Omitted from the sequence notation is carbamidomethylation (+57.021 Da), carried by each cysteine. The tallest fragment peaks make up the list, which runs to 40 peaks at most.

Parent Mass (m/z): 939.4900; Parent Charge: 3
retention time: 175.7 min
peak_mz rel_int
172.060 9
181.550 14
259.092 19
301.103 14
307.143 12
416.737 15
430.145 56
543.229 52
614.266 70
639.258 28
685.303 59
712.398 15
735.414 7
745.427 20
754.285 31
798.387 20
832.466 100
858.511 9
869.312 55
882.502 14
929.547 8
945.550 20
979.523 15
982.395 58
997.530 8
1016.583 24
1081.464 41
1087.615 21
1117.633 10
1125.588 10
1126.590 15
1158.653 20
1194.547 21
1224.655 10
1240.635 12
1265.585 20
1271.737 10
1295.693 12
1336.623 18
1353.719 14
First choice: DVDRIIGLDQVAGMSETALPGAFK(+56.03)TR
Probability: 35%
Neutral mass: 2815.448 Da
Marked peaks: y7 2+ at 416.737 | b6 at 712.398 | y6 at 735.414 | y7 at 832.466 | b8 at 882.502 | y8 at 945.550 | b9-H2O at 979.523 | b9 at 997.530 | y9 at 1016.583 | y10 at 1117.633 | b10 at 1125.588 | b11 at 1224.655 | b12 at 1295.693

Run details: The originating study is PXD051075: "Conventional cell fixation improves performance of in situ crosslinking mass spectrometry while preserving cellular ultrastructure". The study's record names Escherichia coli and Homo sapiens. Peptides were produced with trypsin as the protease. MS instrument: Orbitrap Eclipse | fragmentation: HCD.